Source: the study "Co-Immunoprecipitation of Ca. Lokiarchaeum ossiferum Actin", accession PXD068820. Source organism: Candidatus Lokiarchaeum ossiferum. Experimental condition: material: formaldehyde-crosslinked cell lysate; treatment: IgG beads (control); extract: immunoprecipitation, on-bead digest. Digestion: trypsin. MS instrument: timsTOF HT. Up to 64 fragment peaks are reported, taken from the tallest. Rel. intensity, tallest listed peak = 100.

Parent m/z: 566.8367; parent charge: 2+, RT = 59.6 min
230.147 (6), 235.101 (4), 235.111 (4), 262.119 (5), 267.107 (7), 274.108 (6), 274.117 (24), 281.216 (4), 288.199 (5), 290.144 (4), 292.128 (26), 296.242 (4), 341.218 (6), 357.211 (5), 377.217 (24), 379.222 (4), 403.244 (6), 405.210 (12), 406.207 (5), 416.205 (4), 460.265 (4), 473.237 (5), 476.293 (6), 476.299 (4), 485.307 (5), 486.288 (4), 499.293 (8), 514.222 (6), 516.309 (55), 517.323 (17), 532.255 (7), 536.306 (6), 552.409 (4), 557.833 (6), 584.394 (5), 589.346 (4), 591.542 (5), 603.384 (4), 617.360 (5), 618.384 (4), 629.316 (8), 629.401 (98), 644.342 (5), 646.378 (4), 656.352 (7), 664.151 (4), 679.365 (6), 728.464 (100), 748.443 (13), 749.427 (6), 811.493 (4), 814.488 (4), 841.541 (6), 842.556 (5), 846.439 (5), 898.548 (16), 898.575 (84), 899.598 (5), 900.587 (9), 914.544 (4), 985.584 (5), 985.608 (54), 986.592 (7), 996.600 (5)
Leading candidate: FSGLVLLLDR
Assignment confidence: 99%
Share of listed intensity explained: 65% | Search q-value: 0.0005 | Protein match: Methanogen homoaconitase small subunit (NEF87_003008, A0ABY6HT81) | Residues: 5-14 | Taxon: Candidatus Lokiarchaeum | Precursor neutral mass: 1131.659 Da
Peaks accounted for: 235.111 b2, 274.117 b3-H2O, 290.144 y2, 292.128 b3, 357.211 internal SGLV, 377.217 a4, 405.210 b4, 499.293 y4-NH3, 516.309 y4, 557.833 precursor-H2O 2+, 617.360 b6, 629.401 y5, 728.464 y6, 841.541 y7, 898.575 y8, 985.608 y9